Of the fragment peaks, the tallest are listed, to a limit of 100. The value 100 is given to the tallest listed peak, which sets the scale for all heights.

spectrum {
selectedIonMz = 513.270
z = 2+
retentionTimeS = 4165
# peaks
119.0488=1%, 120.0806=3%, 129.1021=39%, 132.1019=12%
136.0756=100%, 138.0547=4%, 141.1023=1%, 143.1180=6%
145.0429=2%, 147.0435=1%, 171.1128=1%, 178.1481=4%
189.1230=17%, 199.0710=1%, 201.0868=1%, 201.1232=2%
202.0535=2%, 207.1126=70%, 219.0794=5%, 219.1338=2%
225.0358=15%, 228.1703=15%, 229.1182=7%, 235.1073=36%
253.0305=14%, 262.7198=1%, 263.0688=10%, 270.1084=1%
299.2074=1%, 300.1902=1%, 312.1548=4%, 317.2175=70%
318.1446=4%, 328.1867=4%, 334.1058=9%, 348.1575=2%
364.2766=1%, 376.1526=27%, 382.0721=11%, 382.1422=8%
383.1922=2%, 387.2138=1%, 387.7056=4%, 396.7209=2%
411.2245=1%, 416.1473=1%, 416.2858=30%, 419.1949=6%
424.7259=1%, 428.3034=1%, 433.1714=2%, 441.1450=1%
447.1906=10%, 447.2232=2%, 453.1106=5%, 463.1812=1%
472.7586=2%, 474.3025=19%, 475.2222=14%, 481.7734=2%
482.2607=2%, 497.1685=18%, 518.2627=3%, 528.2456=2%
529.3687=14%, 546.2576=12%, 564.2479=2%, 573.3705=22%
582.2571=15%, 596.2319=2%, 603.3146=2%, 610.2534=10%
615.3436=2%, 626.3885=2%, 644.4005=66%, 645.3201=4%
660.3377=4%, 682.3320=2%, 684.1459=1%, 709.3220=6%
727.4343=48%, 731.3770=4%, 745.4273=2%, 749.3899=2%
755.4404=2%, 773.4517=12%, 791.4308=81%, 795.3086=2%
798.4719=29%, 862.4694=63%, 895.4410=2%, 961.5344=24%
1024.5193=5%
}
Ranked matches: {"YAM(+15.99)DIVKGL": "99%"}
Chemical formula: C46H76N10O14S
Bonds covered: 8 of 8
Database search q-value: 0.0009
Protein: Stalled ribosome sensor GCN1 (GCN1, Q92616)
Organism: Homo sapiens
Stretches of unproven order: none
Fragment annotation: 132.1019: y1, 136.0756: Y immonium, 171.1128: y2-H2O, 189.1230: y2, 201.1232: int. DI-CO, 207.1126: a2, 219.0794: int. AM(+15.99), 228.1703: int. VK, 229.1182: int. DI, 235.1073: b2, 263.0688: int. M(+15.99)D, 299.2074: y3-H2O, 300.1902: y3-NH3, 317.2175: y3, 318.1446: b3-CH4SO, 328.1867: int. DIV, 334.1058: int. AM(+15.99)D, 376.1526: int. M(+15.99)DI, 382.1422: b3, 387.2138: y7-H2O++, 387.7056: y7-NH3++, 416.2858: y4, 433.1714: b4-CH4SO, 447.1906: int. AM(+15.99)DI, 475.2222: int. M(+15.99)DIV, 497.1685: b4, 529.3687: y5, 546.2576: b5-CH4SO, 582.2571: a5, 610.2534: b5, 626.3885: y6-H2O, 644.4005: y6, 645.3201: b6-CH4SO, 709.3220: b6, 727.4343: y7-CH4SO, 791.4308: y7, 798.4719: y8-CH4SO, 862.4694: y8

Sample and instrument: Source species: Homo sapiens. The sample: strain: CD4.221 HLA-C*03:03 transfectant; material: B cell line cells; treatment: HIV-1 NL4-3 infection; extract: HLA class I-bound peptides (W6/32 immunoprecipitation). Keep in mind that nobody digested this sample with a protease before measuring it. Instrument of acquisition: Orbitrap Fusion Lumos.